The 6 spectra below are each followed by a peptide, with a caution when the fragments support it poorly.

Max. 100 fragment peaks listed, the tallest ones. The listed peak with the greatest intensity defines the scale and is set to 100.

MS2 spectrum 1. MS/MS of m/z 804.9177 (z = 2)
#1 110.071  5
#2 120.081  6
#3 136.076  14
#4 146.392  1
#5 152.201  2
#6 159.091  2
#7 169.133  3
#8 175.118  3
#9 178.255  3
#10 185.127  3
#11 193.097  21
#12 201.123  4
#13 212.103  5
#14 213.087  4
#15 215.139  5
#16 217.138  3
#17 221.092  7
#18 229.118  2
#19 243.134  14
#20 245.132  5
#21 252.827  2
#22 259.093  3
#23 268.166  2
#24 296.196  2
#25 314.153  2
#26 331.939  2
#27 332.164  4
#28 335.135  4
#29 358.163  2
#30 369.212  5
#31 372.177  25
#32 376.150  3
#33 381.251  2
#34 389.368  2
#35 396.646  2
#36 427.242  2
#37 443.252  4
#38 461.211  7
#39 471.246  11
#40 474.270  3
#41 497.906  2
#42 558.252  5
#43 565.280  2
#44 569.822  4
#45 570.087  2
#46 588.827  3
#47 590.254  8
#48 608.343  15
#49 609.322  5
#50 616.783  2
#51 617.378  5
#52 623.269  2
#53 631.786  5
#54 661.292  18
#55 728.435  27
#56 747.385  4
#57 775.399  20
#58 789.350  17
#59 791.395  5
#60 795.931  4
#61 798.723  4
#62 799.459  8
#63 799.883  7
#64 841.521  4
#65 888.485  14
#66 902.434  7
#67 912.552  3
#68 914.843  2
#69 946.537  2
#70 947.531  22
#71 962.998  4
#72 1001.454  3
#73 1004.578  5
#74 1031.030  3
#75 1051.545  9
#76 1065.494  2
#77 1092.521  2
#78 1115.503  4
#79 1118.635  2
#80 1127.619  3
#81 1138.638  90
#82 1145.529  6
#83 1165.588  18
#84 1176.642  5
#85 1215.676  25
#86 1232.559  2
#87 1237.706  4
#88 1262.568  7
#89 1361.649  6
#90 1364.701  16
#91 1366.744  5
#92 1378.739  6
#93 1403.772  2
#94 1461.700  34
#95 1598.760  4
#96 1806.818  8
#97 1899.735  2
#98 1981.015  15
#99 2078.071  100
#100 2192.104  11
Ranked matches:
1) ETYPNYLPLYVAR(+10) 0.90
PTMs: a heavy SILAC label on R13 | Formula: C70[13C]6H111N13[15N]4O21 | Monoisotopic mass: 1607.8223 Da | Protein's organism: Homo sapiens | Measured neutral mass: 1607.821 Da | Residues whose order the peaks leave open: E1-T2, P8-A12
Peak identities:
imm. Y: 136.076
y1: 185.127
b2-18: 213.087
b3-18: 376.150
y10^2: 608.343
y6: 728.435
y7: 841.521
y8: 1004.578
y9: 1118.635
y10: 1215.676
y11: 1378.739

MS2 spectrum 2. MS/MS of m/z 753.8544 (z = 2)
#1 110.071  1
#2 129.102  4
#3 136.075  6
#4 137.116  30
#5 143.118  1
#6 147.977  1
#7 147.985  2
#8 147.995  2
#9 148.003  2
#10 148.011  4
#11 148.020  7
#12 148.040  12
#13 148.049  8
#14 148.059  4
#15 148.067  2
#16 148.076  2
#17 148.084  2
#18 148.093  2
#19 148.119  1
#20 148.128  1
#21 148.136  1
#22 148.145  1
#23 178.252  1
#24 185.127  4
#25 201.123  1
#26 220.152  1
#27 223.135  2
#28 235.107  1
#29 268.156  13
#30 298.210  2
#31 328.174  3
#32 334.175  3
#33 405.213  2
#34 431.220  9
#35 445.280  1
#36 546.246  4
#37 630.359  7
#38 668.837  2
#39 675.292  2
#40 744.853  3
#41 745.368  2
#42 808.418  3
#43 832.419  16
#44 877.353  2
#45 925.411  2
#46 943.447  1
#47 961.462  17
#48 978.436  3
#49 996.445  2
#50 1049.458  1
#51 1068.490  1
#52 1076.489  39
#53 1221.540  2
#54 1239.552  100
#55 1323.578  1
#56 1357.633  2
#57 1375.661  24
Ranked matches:
1) MK(+8)YDESDNAFIR(+10) 0.99
PTMs: a heavy SILAC label on K2 and a heavy SILAC label on R12 | Formula: C52[13C]12H97N11[15N]6O22S | Monoisotopic mass: 1505.6939 Da | Protein's organism: Homo sapiens | Measured neutral mass: 1505.694 Da | Residues whose order the peaks leave open: S6-D7, N8-A9
Peak identities:
imm. Y: 136.075
y1: 185.127
b2: 268.156
y2: 298.210
b3: 431.220
y3: 445.280
b4: 546.246
y5: 630.359
b5: 675.292
parent-18^2: 744.853
y7: 832.419
b7: 877.353
y8-18: 943.447
y8: 961.462
y9: 1076.489
y10-18: 1221.540
y10: 1239.552
y11: 1375.661

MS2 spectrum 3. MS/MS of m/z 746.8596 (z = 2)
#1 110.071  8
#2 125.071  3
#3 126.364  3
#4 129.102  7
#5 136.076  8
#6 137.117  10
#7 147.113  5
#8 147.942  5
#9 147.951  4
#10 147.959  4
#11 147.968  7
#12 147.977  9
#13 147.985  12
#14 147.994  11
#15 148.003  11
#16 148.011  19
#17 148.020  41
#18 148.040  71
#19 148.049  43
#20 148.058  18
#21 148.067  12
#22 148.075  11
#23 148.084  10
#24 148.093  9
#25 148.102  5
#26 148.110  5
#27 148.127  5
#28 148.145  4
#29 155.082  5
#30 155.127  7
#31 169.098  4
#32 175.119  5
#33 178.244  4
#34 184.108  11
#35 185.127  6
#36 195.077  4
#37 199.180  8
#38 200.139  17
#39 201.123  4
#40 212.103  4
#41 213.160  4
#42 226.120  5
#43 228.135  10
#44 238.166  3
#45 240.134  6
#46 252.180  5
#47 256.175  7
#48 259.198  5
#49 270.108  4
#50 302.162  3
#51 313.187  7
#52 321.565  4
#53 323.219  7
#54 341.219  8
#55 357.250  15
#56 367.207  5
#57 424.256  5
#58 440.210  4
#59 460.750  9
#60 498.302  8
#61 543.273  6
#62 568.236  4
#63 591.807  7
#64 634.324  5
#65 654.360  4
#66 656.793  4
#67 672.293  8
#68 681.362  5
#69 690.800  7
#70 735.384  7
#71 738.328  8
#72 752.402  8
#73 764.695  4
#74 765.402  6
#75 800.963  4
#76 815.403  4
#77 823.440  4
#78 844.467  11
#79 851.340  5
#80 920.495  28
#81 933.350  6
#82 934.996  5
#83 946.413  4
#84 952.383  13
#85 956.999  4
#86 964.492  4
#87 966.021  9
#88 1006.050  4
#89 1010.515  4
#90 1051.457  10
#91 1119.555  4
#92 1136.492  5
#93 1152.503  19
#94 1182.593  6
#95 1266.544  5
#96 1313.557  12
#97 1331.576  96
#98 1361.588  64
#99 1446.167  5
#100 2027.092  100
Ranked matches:
1) NLLTVTSSDEMM(ox)K(+8) 0.75
2) NLLTVTSSDEM(ox)MK(+8) 0.10
The doubt is over which residue is modified.
Protein's organism: Homo sapiens | Measured neutral mass: 1491.705 Da
Peak identities, taking the likeliest candidate:
y1-18: 137.117
y1: 155.127
a2: 200.139
b2: 228.135
y2-64: 238.166
y2: 302.162
b3: 341.219
b4-18: 424.256
y10-17^2: 568.236
y7: 851.340
y8: 952.383
y9: 1051.457
y10: 1152.503

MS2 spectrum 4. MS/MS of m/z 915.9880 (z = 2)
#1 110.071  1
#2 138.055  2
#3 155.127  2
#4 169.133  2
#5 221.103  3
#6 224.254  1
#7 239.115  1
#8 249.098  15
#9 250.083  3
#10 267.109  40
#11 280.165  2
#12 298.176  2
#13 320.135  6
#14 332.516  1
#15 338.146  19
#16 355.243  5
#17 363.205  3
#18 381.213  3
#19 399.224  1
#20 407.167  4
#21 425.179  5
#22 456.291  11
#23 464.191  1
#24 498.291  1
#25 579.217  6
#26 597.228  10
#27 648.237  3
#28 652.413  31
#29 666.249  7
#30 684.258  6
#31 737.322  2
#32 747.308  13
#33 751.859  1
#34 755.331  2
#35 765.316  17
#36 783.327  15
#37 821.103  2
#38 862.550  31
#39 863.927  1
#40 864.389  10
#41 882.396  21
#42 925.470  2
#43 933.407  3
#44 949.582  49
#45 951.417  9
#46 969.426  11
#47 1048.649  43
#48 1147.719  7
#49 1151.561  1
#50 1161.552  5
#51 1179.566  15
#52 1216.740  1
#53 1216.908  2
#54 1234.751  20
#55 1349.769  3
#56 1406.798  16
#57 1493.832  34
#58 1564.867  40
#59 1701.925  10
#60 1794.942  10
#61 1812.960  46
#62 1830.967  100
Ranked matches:
1) EHASGDSVVSPLPVTTVK(+8) 0.99
PTMs: a heavy SILAC label on K18 | Formula: C73[13C]6H131N19[15N]2O28 | Monoisotopic mass: 1829.9614 Da | Protein's organism: Homo sapiens | Measured neutral mass: 1829.961 Da | Residues whose order the peaks leave open: P11-L12, P13-V14, T16-V17
Peak identities:
imm. H: 110.071
y1: 155.127
a2: 239.115
b2-18: 249.098
b2: 267.109
int. SPL-18: 280.165
int. SPL: 298.176
b3-18: 320.135
b3: 338.146
y3: 355.243
int. PVTT: 399.224
b4-18: 407.167
b4: 425.179
y4: 456.291
b5-18: 464.191
int. PVTTV: 498.291
b6-18: 579.217
b6: 597.228
y6: 652.413
b7-18: 666.249
b7: 684.258
a8: 755.331
b8-18: 765.316
b8: 783.327
y8: 862.550
b9-18: 864.389
b9: 882.396
y9: 949.582
b10-18: 951.417
b10: 969.426
y10: 1048.649
y11: 1147.719
b12-18: 1161.552
b12: 1179.566
y12-18: 1216.740
y12: 1234.751
y13: 1349.769
y14: 1406.798
y15: 1493.832
y16: 1564.867
y17: 1701.925
parent: 1830.967

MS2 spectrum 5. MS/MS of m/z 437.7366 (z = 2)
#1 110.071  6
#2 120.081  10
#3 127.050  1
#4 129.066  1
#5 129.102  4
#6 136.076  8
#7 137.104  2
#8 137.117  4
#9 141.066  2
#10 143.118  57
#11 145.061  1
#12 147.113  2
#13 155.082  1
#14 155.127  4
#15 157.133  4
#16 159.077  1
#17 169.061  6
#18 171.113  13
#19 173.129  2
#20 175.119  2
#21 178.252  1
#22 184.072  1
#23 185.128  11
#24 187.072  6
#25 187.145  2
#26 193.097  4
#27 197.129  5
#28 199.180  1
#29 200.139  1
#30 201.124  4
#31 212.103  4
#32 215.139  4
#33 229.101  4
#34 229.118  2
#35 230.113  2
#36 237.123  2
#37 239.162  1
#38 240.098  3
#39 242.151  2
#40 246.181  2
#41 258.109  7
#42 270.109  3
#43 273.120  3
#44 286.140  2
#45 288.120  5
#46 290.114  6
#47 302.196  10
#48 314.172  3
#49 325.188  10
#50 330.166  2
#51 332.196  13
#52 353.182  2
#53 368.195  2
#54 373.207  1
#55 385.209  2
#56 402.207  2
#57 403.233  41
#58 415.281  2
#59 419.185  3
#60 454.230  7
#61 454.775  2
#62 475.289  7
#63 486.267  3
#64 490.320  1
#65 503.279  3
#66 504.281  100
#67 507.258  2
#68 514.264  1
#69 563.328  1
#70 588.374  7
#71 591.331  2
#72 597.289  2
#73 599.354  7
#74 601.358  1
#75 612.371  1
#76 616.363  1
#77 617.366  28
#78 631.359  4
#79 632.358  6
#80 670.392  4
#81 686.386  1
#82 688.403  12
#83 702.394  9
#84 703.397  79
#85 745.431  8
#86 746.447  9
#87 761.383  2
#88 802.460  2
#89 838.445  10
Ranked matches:
1) EGALTAFR(+10) 0.99
PTMs: a heavy SILAC label on R8 | Formula: C32[13C]6H61N7[15N]4O12 | Monoisotopic mass: 873.4584 Da | Protein's organism: Homo sapiens | Measured neutral mass: 873.459 Da | Residues whose order the peaks leave open: none
Peak identities:
imm. F: 120.081
int. GA: 129.066
a2: 159.077
b2-18: 169.061
y1: 185.128
b2: 187.072
int. LT-28: 187.145
int. LT-18: 197.129
int. LT: 215.139
a3: 230.113
b3-18: 240.098
int. GAL: 242.151
b3: 258.109
y2: 332.196
b4-18: 353.182
y3: 403.233
b5-18: 454.230
y4-18: 486.267
y4: 504.281
y5-18: 599.354
y5: 617.366
y6-18: 670.392
y6: 688.403
y7: 745.431

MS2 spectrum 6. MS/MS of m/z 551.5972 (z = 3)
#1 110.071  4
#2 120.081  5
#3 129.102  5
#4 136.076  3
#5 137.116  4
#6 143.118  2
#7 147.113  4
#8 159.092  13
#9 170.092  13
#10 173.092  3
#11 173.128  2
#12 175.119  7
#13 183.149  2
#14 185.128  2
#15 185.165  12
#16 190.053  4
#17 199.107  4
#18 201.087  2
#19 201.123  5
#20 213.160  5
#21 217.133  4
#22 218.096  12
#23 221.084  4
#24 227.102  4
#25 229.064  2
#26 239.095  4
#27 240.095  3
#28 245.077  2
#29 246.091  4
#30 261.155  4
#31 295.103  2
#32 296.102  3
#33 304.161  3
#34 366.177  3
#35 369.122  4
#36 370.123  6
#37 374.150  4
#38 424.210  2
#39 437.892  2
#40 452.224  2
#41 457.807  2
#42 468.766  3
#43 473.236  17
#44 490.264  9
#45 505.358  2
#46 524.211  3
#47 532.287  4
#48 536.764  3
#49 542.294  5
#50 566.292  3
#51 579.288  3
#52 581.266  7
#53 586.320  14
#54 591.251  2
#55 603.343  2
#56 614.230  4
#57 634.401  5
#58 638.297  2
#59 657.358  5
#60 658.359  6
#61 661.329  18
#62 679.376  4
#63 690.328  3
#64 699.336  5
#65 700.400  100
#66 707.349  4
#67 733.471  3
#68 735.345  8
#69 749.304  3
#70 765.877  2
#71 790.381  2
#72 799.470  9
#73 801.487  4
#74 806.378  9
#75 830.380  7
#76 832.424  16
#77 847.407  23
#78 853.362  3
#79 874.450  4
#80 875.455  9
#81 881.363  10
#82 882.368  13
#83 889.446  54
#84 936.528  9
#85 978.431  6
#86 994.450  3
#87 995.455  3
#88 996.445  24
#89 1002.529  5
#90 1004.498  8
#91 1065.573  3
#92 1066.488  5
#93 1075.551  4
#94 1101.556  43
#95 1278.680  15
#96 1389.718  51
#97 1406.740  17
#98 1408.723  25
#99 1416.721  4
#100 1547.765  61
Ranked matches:
1) AEK(+8)DEPGAWEETFK(+8) 0.80
Measured neutral mass: 1651.770 Da
Peak identities:
imm. F: 120.081
y1-18: 137.116
imm. W: 159.092
a2: 173.092
b2: 201.087
y6^2: 424.210
b4: 452.224
y4: 532.287
y9^2: 536.764
b5: 581.266
y5: 661.329
a7: 707.349
b7: 735.345
b8: 806.378
y6-17: 830.380
y6: 847.407

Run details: The material is from Homo sapiens. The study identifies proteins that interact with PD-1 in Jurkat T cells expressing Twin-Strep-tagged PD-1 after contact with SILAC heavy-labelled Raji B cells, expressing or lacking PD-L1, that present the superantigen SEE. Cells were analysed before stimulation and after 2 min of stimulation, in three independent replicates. Digested with trypsin. Instrument used: Orbitrap Fusion Lumos. Note that fragments of known charge are reported as if singly charged.